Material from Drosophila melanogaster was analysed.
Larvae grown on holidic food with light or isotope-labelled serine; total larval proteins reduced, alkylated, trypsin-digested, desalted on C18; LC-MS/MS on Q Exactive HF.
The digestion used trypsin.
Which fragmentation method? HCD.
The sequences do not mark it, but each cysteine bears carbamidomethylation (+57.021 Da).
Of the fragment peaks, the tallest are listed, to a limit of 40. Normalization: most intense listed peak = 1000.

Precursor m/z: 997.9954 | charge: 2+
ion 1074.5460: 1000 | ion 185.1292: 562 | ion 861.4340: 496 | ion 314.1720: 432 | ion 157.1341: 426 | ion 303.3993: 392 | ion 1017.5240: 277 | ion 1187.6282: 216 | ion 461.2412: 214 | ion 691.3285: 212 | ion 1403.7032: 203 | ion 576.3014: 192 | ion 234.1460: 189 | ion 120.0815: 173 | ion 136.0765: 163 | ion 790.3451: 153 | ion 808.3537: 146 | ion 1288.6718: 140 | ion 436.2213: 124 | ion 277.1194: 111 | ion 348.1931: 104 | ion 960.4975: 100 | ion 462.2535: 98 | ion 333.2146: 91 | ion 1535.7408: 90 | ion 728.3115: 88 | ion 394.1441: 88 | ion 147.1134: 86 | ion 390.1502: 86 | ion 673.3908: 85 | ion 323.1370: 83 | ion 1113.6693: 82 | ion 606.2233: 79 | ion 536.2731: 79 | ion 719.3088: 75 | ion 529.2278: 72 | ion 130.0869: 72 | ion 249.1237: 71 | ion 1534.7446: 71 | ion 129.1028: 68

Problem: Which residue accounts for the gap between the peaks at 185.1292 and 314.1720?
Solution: Measured gap 129.0428 versus residue mass 129.0426: a match to glutamate (E).

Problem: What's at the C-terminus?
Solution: Lysine, written K.

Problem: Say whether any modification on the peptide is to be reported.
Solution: No modification to report.

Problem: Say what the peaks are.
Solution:
immonium F: 120.08
y1-18: 129.10
y1-17: 130.09
y1: 147.11
a2: 157.13
b2: 185.13
y2: 234.15
int EF-28: 249.12
int EF: 277.12
b3: 314.17
y3: 333.21
int FMD: 394.14
b4: 461.24
y4: 462.25
y5: 576.30
y6: 691.33
b7-18: 790.35
b7: 808.35
y8: 861.43
y9: 960.50
y10: 1017.52
y11: 1074.55
y12: 1187.63
y13: 1288.67
y14: 1403.70
y15: 1534.74
y15+i: 1535.74

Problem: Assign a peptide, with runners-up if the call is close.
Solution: AIEFMDTIGGVGIDNEVSK
How sure: near certain
Could also be: nothing close